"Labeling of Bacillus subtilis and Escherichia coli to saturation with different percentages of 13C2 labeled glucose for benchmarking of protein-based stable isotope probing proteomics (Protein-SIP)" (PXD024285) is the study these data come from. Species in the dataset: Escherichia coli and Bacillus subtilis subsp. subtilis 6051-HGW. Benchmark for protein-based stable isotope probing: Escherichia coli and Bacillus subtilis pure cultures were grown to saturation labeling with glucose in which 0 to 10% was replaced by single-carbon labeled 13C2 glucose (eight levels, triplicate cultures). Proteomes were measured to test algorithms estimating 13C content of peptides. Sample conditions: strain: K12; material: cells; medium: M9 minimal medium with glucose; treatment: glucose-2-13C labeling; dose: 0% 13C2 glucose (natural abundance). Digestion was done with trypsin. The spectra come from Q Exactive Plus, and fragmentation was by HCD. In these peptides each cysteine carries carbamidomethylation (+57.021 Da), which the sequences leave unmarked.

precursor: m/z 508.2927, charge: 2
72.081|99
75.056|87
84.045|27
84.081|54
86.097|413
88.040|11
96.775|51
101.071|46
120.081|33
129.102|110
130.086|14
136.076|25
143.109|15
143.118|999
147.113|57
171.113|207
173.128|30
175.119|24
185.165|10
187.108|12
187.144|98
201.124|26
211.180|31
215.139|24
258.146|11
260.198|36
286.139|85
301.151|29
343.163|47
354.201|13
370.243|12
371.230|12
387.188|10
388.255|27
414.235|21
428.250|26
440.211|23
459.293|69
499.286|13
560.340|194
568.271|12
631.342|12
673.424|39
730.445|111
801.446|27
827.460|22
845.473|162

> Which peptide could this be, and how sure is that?
1. GIDGLTAQLK (confident, 99%)

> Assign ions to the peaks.
147.113 y1, 260.198 y2, 388.255 y3, 459.293 y4, 560.340 y5, 673.424 y6, 730.445 y7, 845.473 y8, 171.113 b2, 286.139 b3, 343.163 b4, 129.102 y1-H2O, 130.086 y1-NH3, 370.243 y3-H2O, 371.230 y3-NH3, 827.460 y8-H2O, 414.235 y8-H2O(2+), 143.118 a2, 258.146 a3, 499.286 precursor-H2O(2+), 187.144 LT-CO internal, 215.139 LT internal, 301.151 TAQ internal, 387.188 DGLT internal, 84.045 imm(Q-NH3), 84.081 imm(K-NH3), 86.097 imm(L/I), 88.040 imm(D), 101.071 imm(Q)

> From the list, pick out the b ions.
b2, b3 and b4.